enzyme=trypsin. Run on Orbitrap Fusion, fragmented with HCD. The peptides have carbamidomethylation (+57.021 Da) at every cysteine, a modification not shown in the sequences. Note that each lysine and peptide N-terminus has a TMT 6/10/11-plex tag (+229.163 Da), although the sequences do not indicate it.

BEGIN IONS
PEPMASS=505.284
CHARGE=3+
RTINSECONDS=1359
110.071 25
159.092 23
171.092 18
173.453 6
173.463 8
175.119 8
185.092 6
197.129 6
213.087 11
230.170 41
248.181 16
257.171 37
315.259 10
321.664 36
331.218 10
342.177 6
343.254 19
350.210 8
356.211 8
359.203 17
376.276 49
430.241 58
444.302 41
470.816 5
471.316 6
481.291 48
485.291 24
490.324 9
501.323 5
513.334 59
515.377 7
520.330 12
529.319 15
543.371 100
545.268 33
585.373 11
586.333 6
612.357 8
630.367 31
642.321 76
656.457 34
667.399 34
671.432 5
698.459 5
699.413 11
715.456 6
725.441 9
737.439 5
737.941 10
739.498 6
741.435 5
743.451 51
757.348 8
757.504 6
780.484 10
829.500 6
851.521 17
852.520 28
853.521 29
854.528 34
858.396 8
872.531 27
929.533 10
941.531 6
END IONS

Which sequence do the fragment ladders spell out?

The 3+ precursor ion, m/z 505.284, has neutral mass 1512.830 Da.

y ions, from the C-terminus, starting at water plus a proton (19.018):
y1 175.119: +156.101 = R
y3 359.203: +184.084 = maybe P + S; order not shown
y4 430.241: +71.038 = A
y5 545.268: +115.027 = D
y6 642.321: +97.053 = P
y7 757.348: +115.027 = D
y8 858.396: +101.048 = T
End of the y ladder to MH+: 655.44 = an unresolved gap

b series, read from the N-terminus, starting from a proton (1.007):
b1 331.218: +330.211 = T with the terminal +229.16
b2 444.302: +113.084 = L/I
b3 543.371: +99.069 = V
b4 656.457: +113.086 = L/I
b5 757.504: +101.047 = T
b6 872.531: +115.027 = D

That gives TLVLTDPDA(184.084 Da)R; these steps do not settle the rest. Any L could be I.

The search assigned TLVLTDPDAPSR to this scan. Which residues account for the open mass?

184.084 = PS (calculated 184.085)
The peptide's calculated mass is 1512.835 Da.

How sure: very strong
Peak annotations: 543.37 = b3+; 642.32 = y6+; 430.24 = y4+; 444.30 = b2+; 230.17 = whole tag; 321.66 = y6++; 656.46 = b4+; 545.27 = y5+; 872.53 = b6+; 359.20 = y3+; 213.09 = internal DP; 331.22 = b1+; 757.35 = y7+; 858.40 = y8+; 175.12 = y1+; 515.38 = a3+; 185.09 = internal PS; 342.18 = y3-NH3+; 757.50 = b5+; 739.50 = b5-H2O+